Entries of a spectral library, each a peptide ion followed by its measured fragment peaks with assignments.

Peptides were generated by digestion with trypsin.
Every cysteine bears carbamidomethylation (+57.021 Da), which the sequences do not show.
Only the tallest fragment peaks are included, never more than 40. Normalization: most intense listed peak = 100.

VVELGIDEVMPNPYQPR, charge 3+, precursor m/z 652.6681
871.442/100 y7
660.346/79 y5
212.103/37 internal PN
199.144/22 b2
171.149/20 a2
272.172/19 y2
774.383/10 y6
855.438/10 b8
136.075/9 Imm-Y
1020.561/9
143.118/8
563.293/8 y4
184.108/7 internal PN-28
785.351/6
726.407/6 b7
167.081/6
328.186/6 b3
400.231/6 y3
344.147/6 internal DEV
245.077/5 internal DE
571.338/5
389.183/5 internal PYQ
667.342/5
528.271/5
159.076/5
159.113/5
229.117/5 internal VE
195.077/5
201.123/5 internal VE-28
310.176/5 b3-18
228.132/5
187.071/5
240.135/4
233.167/4
135.751/4
175.119/4 y1
244.116/4
182.557/3
Reliability: 0.99

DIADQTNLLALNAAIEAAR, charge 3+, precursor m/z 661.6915
201.122/100 a2
86.096/72 Imm-L/I
630.363/39 y6
559.324/37 y5
446.241/28 y4
815.460/27
229.119/24 b2
701.393/24 y7
999.563/22 y10
317.194/21 y3
370.201/19
428.225/19 y4-18
110.070/18
84.081/17
120.079/17
1112.664/17 y11
216.093/16
815.430/15 y8
244.096/15 internal DQ
928.508/15 y9
175.112/14
84.044/14 Imm-E-18
158.089/14
310.109/14
312.153/14
928.569/14
253.087/13
157.130/13
129.100/13
183.113/12
871.427/12 b8
284.164/11
169.057/11
266.162/11
314.158/11
329.186/10 internal TNL
235.108/10
626.282/10 b6-18
175.130/10
156.100/10
Reliability: 0.99